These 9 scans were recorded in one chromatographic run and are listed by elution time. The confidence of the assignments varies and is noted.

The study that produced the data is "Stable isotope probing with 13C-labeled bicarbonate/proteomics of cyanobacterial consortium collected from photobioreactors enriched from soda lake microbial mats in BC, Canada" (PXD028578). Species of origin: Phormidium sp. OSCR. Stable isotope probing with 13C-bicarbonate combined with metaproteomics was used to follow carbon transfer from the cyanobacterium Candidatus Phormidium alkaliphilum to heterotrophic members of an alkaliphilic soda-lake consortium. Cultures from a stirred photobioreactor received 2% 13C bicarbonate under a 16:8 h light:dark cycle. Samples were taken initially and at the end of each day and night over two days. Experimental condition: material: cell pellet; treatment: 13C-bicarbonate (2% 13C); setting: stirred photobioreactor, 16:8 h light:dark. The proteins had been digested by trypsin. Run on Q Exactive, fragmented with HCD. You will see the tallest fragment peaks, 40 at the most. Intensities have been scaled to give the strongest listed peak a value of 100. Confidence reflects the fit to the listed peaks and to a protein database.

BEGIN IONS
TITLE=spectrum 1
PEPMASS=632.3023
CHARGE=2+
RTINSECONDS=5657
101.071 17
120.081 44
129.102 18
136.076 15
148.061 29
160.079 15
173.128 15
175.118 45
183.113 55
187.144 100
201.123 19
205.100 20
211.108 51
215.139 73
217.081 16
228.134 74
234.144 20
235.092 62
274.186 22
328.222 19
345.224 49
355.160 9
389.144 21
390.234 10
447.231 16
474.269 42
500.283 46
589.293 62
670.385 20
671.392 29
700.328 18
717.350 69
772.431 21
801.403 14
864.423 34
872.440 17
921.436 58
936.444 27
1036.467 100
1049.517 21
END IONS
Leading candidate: LNN[+0.9840]GFQDEGLR
Match confidence: 99%
Labelled peaks:
175.12 → y1
345.22 → y3
474.27 → y4
589.29 → y5
717.35 → y6
864.42 → y7
921.44 → y8
1036.47 → y9
228.13 → b2
700.33 → y6-NH3
211.11 → b2-NH3
101.07 → imm. Q
120.08 → imm. F

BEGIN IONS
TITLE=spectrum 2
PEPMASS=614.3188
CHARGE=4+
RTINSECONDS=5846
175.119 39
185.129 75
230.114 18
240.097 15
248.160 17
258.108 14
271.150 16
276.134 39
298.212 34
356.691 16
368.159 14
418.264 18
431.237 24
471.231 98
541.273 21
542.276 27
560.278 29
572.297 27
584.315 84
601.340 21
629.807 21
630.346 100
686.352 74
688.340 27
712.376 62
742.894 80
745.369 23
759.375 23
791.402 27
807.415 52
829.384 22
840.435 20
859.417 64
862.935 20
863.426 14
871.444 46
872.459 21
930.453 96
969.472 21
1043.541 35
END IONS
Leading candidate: NRAELQQELIDRDIAQEQQR selected as M+1
Match confidence: 99%
Labelled peaks:
175.12 → y1
431.24 → y3
560.28 → y4
688.34 → y5
759.38 → y6
872.46 → y7
572.30 → y9++
629.81 → y10++
686.35 → y11++
742.89 → y12++
807.42 → y13++
871.44 → y14++
271.15 → b2
471.23 → b4
584.32 → b5
712.38 → b6
356.69 → b6++
840.44 → b7
969.47 → b8
791.40 → b13++
862.94 → y14-NH3++
185.13 → int IA
230.11 → int QE-CO
240.10 → int QE-H2O
258.11 → int QE

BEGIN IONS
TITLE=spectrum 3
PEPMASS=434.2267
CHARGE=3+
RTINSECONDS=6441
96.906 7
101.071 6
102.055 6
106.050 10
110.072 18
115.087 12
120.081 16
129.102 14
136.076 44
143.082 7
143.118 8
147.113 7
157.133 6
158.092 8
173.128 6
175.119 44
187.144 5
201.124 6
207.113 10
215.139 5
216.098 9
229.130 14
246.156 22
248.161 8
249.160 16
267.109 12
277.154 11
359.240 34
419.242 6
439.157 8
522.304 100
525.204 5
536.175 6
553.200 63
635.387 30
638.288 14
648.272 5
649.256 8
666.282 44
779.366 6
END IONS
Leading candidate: HEGDNLLYLAR
Match confidence: 99%
Labelled peaks:
175.12 → y1
246.16 → y2
359.24 → y3
522.30 → y4
635.39 → y5
267.11 → b2
439.16 → b4
553.20 → b5
666.28 → b6
779.37 → b7
158.09 → y1-NH3
229.13 → y2-NH3
536.18 → b5-NH3
648.27 → b6-H2O
649.26 → b6-NH3
525.20 → a5
638.29 → a6
249.16 → int LY-CO
277.15 → int LY
102.06 → imm. E
110.07 → imm. H
136.08 → imm. Y

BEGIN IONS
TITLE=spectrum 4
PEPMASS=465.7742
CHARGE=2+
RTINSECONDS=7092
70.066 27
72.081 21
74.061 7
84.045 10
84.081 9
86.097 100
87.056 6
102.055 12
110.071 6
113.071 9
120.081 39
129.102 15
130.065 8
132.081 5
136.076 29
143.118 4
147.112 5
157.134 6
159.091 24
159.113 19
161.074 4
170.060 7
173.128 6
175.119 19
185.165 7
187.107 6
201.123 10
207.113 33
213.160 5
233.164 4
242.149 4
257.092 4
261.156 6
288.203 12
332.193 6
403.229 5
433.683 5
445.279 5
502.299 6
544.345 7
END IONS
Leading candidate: WSIVIANK
Match confidence: 90%
Labelled peaks:
147.11 → y1
261.16 → y2
332.19 → y3
445.28 → y4
544.35 → y5
129.10 → y1-H2O
72.08 → imm. V
84.08 → imm. K-NH3
86.10 → imm. L/I
87.06 → imm. N
159.09 → imm. W

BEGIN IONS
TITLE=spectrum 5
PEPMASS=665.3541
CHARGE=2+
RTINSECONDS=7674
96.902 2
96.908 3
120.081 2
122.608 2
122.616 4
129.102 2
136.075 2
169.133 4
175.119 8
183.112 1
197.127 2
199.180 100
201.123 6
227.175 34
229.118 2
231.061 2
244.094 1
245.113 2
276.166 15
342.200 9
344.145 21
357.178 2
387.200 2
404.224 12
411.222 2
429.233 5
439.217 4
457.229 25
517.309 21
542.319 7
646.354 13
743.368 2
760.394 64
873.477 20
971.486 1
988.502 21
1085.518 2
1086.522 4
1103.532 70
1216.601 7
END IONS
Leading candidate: LLDDINQ[+0.9840]LQTR
Match confidence: 95%
Labelled peaks:
175.12 → y1
276.17 → y2
404.22 → y3
517.31 → y4
646.35 → y5
760.39 → y6
873.48 → y7
988.50 → y8
1103.53 → y9
227.18 → b2
342.20 → b3
457.23 → b4
387.20 → y3-NH3
743.37 → y6-NH3
971.49 → y8-NH3
1085.52 → y9-H2O
439.22 → b4-H2O
199.18 → a2
429.23 → a4
201.12 → int LD-CO
229.12 → int LD
231.06 → int DD
244.09 → int NQ[+0.9840]
344.15 → int LDD
357.18 → int INQ[+0.9840]

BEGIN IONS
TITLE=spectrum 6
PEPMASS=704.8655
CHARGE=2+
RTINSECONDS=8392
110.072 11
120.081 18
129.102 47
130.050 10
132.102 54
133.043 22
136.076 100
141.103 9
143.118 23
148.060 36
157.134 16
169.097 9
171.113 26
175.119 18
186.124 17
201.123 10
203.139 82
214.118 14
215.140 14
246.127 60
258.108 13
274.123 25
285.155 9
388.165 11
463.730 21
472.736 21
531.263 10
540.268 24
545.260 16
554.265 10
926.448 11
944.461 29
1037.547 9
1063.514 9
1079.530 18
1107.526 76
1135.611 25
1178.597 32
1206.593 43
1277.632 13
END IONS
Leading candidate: C[+57.0215]LNGLRETYVAL
Match confidence: 99%
Labelled peaks:
132.10 → y1
203.14 → y2
1135.61 → y10
274.12 → b2
388.17 → b3
944.46 → b8
472.74 → b8++
1107.53 → b9
554.27 → b9++
1206.59 → b10
1277.63 → b11
926.45 → b8-H2O
463.73 → b8-H2O++
545.26 → b9-H2O++
133.04 → a1
246.13 → a2
1079.53 → a9
1178.60 → a10
143.12 → int GL-CO
171.11 → int GL
285.16 → int LNG
136.08 → imm. Y

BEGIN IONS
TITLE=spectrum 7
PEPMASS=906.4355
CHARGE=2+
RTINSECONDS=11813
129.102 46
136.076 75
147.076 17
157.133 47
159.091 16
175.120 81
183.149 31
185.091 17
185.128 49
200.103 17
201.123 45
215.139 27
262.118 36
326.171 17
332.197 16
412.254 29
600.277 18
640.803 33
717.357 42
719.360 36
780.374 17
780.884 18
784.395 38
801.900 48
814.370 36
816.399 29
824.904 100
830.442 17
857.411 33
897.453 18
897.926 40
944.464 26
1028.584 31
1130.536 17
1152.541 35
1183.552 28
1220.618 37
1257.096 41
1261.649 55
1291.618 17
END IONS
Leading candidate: QVRGTSPEVYFGDNSR
Match confidence: 25%
Next best: GFGLWGDM[+15.9949]VLTLEGGSR selected as M+1 (confidence 15%); something unlisted (confidence 60%)
More than one sequence is compatible with the scan.
Labelled peaks for the first candidate:
175.12 → y1
1183.55 → y10
897.93 → prec-NH3++
136.08 → imm. Y

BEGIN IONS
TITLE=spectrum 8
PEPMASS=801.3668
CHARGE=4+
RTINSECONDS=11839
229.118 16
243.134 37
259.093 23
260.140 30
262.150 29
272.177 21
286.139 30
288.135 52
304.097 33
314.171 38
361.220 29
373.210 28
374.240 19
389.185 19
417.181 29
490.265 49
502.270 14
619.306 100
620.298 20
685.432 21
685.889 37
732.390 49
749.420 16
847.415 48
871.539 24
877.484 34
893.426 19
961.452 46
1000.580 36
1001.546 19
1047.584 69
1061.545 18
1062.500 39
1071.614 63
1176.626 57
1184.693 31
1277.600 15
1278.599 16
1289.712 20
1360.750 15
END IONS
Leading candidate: TTTWIWNLHADAHDFDSQTNDLEEVSR selected as M+1
Match confidence: 65%
Next best: TTTWIWN[+0.9840]LHADAHDFDSQTNDLEEVSR (confidence 20%); something unlisted (confidence 15%)
Either deamidation, or the instrument picked a heavier isotope.
Labelled peaks for the first candidate:
262.15 → y2
361.22 → y3
490.27 → y4
619.31 → y5
732.39 → y6
847.42 → y7
961.45 → y8
1062.50 → y9
1277.60 → y11
286.14 → b3-H2O
389.19 → int TTW
502.27 → int TTWI
1278.60 → y11 13C

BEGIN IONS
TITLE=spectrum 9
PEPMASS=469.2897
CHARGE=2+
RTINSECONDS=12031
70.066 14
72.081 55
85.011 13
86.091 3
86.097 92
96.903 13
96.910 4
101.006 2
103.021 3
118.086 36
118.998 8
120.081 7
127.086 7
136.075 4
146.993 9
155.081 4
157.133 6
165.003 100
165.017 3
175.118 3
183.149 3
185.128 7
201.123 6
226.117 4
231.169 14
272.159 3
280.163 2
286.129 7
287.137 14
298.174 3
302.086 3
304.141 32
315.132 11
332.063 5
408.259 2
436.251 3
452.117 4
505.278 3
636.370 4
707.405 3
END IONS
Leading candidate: GPAPLSLALV
Match confidence: 99%
Labelled peaks:
118.09 → y1
231.17 → y2
155.08 → b2
226.12 → b3
436.25 → b5
636.37 → b7
707.41 → b8
505.28 → b6-H2O
127.09 → a2
408.26 → a5
157.13 → int LA-CO
185.13 → int LA
201.12 → int LS
272.16 → int SLA
280.16 → int PLS-H2O
298.17 → int PLS
70.07 → imm. P
72.08 → imm. V
86.10 → imm. L/I